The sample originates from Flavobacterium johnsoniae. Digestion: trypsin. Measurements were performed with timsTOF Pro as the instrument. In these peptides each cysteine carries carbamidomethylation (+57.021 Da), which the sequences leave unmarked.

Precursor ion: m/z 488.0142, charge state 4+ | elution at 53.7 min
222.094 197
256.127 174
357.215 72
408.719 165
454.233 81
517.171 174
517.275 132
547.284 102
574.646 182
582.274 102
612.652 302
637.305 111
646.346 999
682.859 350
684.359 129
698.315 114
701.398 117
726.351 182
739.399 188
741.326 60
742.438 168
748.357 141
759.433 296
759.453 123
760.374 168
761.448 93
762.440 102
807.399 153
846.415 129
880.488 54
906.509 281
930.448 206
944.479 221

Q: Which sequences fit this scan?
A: LDDKLGTSNVFIVDKER
Certainty: 0.99
Runners-up: nothing close

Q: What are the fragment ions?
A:
m/z 357.215: internal-DKL
m/z 454.233: b(4)-H2O
m/z 547.284: y(4)
m/z 612.652: y(16) 3+
m/z 646.346: y(5)
m/z 682.859: y(12) 2+
m/z 739.399: y(13) 2+
m/z 759.433: y(6)
m/z 906.509: y(7)
m/z 944.479: b(9)

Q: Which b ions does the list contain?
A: b9.

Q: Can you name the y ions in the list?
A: y4, y5, y6, y7, y12, y13 and y16.

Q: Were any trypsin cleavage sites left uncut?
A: The peptide has 2, after K4 and K15.

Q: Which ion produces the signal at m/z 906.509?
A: Assignment for m/z 906.509: y(7), i.e. the last 7 residues (FIVDKER), charge 1+.